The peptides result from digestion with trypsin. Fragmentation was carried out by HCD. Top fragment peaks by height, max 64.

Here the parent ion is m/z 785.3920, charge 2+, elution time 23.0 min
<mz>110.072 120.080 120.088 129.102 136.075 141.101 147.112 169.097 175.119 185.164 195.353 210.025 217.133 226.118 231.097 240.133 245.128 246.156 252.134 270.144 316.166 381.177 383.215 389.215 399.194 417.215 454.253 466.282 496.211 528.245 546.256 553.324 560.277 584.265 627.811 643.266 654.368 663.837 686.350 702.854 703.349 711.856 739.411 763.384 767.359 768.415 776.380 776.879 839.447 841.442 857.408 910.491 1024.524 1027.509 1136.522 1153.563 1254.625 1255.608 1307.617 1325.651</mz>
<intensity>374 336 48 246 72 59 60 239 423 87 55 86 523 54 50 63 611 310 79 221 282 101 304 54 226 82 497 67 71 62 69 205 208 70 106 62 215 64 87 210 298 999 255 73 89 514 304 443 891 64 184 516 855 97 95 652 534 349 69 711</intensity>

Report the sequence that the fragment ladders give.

A neutral mass of 1568.769 Da follows from the precursor at m/z 785.3920 with charge 2+.

y series, C-terminal end first, starting from the mass of water plus a proton (19.018):
y1 175.119: +156.101 = R
y2 246.156: +71.037 = A
y3 383.215: +137.059 = H
y4 454.253: +71.038 = A
y5 553.324: +99.071 = V
y6 654.368: +101.044 = T
y7 768.415: +114.047 = N
y8 839.447: +71.032 = A
y9 910.491: +71.044 = A
y10 1024.524: +114.033 = N
y11 1153.563: +129.039 = E
y12 1254.625: +101.062 = T
y13 1325.651: +71.026 = A
Step from the last y ion to MH+: 244.13 = perhaps F + P, or L/I + M (order unknown)

b ladder from the N-terminus, baseline proton = 1.007:
b2 245.128: +244.121 = perhaps F + P, or L/I + M (order unknown)
b3 316.166: +71.038 = A
b4 417.215: +101.049 = T
b5 546.256: +129.041 = E

Reading, N- to C-terminus: (244.121 Da)ATENAANTVAHAR (unresolved stretches are given as masses).

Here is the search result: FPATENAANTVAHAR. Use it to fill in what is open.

244.121: FP, 244.121 by calculation
Calculated mass 1568.770 Da; observed 1568.769 Da.

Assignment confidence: 99%
Matched peaks: 711.856 y14 2+, 839.447 y8, 1024.524 y10, 1325.651 y13, 1153.563 y11, 245.128 b2, 1254.625 y12, 217.133 a2, 910.491 y9, 768.415 y7, 454.253 y4, 776.879 parent-NH3 2+, 175.119 y1, 110.072 immonium H, 120.080 immonium F, 246.156 y2, 383.215 y3, 776.380 parent-H2O 2+, 703.349 y14-NH3 2+, 316.166 b3, 169.097 int. PA, 270.144 int. PAT, 654.368 y6, 702.854 y14-H2O 2+, 553.324 y5, 627.811 y12 2+, 417.215 b4, 252.134 int. PAT-H2O, 584.265 int. PATENA, 546.256 b5, 1307.617 b13-NH3, 643.266 b6-NH3, 528.245 b5-H2O, 141.101 int. PA-CO, 389.215 a4, 231.097 int. TE